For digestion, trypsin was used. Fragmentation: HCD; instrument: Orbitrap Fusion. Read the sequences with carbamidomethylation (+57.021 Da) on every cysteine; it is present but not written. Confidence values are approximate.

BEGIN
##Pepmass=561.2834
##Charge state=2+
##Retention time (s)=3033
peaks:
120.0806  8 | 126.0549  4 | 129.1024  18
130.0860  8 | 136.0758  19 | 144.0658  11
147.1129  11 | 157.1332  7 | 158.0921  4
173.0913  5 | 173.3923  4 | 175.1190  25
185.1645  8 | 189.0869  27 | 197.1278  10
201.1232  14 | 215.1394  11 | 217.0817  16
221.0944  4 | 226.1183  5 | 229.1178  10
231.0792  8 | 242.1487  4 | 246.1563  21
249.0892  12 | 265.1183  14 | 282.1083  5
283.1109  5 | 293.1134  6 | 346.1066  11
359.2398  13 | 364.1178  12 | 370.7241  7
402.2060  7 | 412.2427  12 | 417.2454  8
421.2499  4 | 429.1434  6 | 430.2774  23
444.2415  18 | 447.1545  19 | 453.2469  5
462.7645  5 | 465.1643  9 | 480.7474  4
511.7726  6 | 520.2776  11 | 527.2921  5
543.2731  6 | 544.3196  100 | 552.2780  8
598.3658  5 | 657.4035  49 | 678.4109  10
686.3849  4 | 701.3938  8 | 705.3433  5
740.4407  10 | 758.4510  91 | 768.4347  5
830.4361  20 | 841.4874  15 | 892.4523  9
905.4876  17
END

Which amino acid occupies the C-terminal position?
R (arginine).

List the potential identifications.
DTM[Oxidation]TINALAR
Confidence: very high

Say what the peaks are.
175.1190 = y1, 246.1563 = y2, 359.2398 = y3, 430.2774 = y4, 544.3196 = y5, 657.4035 = y6, 758.4510 = y7, 905.4876 = y8, 453.2469 = y8(2+), 217.0817 = b2, 364.1178 = b3, 465.1643 = b4, 158.0921 = y1-17, 527.2921 = y5-17, 740.4407 = y7-18, 370.7241 = y7-18(2+), 841.4874 = y8-64, 421.2499 = y8-64(2+), 444.2415 = y8-18(2+), 346.1066 = b3-18, 447.1545 = b4-18, 189.0869 = a2, 552.2780 = precursor-18(2+), 197.1278 = internal-TI-18, 215.1394 = internal-TI, 221.0944 = internal-TM[Oxidation]-28, 231.0792 = internal-TM[Oxidation]-18, 249.0892 = internal-TM[Oxidation]